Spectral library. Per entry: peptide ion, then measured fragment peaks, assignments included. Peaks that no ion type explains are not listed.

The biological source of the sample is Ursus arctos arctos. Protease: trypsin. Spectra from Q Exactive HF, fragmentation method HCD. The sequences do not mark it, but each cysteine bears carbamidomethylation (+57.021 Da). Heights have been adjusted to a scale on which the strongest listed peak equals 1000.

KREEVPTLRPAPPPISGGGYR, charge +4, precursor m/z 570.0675
175.119 | 28 "y1"
321.682 | 18 "b5^2"
395.204 | 12 "y3"
426.582 | 86 "b11^3"
452.227 | 48 "y4"
458.933 | 194 "b12^3"
491.285 | 16 "b13^3"
492.219 | 10 "y5-NH3"
509.247 | 104 "y5"
543.291 | 18 "b4"
555.326 | 17 "b9^2"
578.269 | 10 "y6-H2O"
579.254 | 12 "y6-NH3"
596.279 | 366 "y6"
630.368 | 16 "b11-H2O^2"
630.861 | 24 "b11-NH3^2"
636.384 | 17 "int. PTLRPA"
639.370 | 1000 "b11^2"
642.358 | 31 "b5"
687.897 | 62 "b12^2"
709.363 | 78 "y7"
736.425 | 13 "b13^2"
788.408 | 13 "y8-H2O"
806.416 | 125 "y8"
818.449 | 36 "y16^2"
841.491 | 26 "b15^2"
903.470 | 16 "y9"
Assignment confidence: near certain

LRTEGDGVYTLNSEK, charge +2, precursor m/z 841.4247
129.103 | 312 "y1-H2O"
130.087 | 294 "y1-NH3"
136.076 | 227 "immonium Y"
147.113 | 444 "y1"
202.083 | 82 "int. NS"
253.166 | 226 "b2-NH3"
258.145 | 235 "y2-H2O"
270.193 | 102 "b2"
276.157 | 220 "y2"
345.177 | 69 "y3-H2O"
363.188 | 557 "y3"
460.206 | 162 "y4-NH3"
477.231 | 554 "y4"
496.249 | 56 "b9^2"
500.284 | 246 "b4"
537.763 | 182 "b10-H2O^2"
546.770 | 162 "b10^2"
590.316 | 260 "y5"
594.306 | 68 "b11-H2O^2"
672.332 | 1000 "b6"
691.364 | 278 "y6"
694.849 | 53 "b13-H2O^2"
703.851 | 101 "b13^2"
729.356 | 139 "b7"
800.427 | 210 "a8"
828.424 | 589 "b8"
832.419 | 476 "precursor-H2O^2"
832.914 | 609 "precursor-NH3^2"
854.426 | 249 "y7"
963.485 | 211 "a9"
991.488 | 556 "b9"
1010.517 | 443 "y9"
1064.541 | 133 "a10"
1074.524 | 291 "b10-H2O"
1075.513 | 112 "b10-NH3"
1092.535 | 468 "b10"
1177.620 | 349 "a11"
1182.567 | 149 "y11"
1187.611 | 57 "b11-H2O"
1205.616 | 521 "b11"
1291.668 | 99 "a12"
1319.665 | 440 "b12"
1388.679 | 72 "b13-H2O"
1406.686 | 165 "b13"
1412.647 | 153 "y13"
1507.744 | 182 "a14"
1518.712 | 48 "b14-NH3"
1535.737 | 394 "b14"
Assignment confidence: near certain

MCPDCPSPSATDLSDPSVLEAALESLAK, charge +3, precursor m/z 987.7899
218.150 | 164 "y2"
266.150 | 244 "int. PSV-H2O"
284.160 | 240 "int. PSV"
292.079 | 373 "b2"
373.117 | 248 "int. CPD"
418.266 | 328 "y4"
526.289 | 132 "int. PSVLE"
547.312 | 281 "y5"
557.204 | 251 "int. PDCPS"
660.393 | 355 "y6"
664.190 | 321 "b5"
664.378 | 225 "y13^2"
731.433 | 370 "y7"
802.472 | 474 "y8"
848.272 | 373 "b7"
931.511 | 767 "y9"
1044.599 | 1000 "y10"
1103.399 | 160 "b10"
1143.681 | 205 "y11"
1230.707 | 267 "y12"
1319.453 | 254 "b12"
1327.753 | 991 "y13"
1432.563 | 151 "b13"
1442.772 | 242 "y14"
1529.824 | 288 "y15"
1634.622 | 360 "b15"
Assignment confidence: near certain